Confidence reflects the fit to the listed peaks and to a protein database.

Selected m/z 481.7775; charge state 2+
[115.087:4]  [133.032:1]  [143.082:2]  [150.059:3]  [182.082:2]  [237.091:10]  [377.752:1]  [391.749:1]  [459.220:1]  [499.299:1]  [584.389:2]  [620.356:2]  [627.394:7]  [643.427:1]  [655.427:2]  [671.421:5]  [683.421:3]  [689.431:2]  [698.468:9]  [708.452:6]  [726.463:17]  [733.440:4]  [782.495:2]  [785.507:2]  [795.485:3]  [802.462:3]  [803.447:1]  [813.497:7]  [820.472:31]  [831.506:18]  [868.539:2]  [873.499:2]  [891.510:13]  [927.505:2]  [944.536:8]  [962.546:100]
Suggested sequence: AASLRKVSM, very strong, 99%
Chemical formula: C40H75N13O12S | Precursor error: +2.7 ppm | Intensity explained: 80% | Bond coverage: 8 of 8 | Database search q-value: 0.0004 | Organism: Homo sapiens | Neutral mass: 961.540 Da | Order not fixed by the main ion series: none
Peak annotations: 150.059 y1 | 237.091 y2 | 620.356 y5 | 733.440 y6 | 820.472 y7 | 891.510 y8 | 143.082 b2 | 499.299 b5 | 627.394 b6 | 726.463 b7 | 813.497 b8 | 802.462 y7-H2O | 803.447 y7-NH3 | 873.499 y8-H2O | 708.452 b7-H2O | 795.485 b8-H2O | 115.087 a2 | 698.468 a7 | 962.546 prec

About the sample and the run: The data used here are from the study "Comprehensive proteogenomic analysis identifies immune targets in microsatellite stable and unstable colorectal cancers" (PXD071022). Sample origin: Homo sapiens. Recorded for this sample: material: primary tumor tissue (colon); clinical group: colorectal adenocarcinoma; extract: HLA class I peptides (W6/32 immunoprecipitation). Note that the peptides were measured with no protease digestion. MS/MS acquired on Orbitrap Ascend.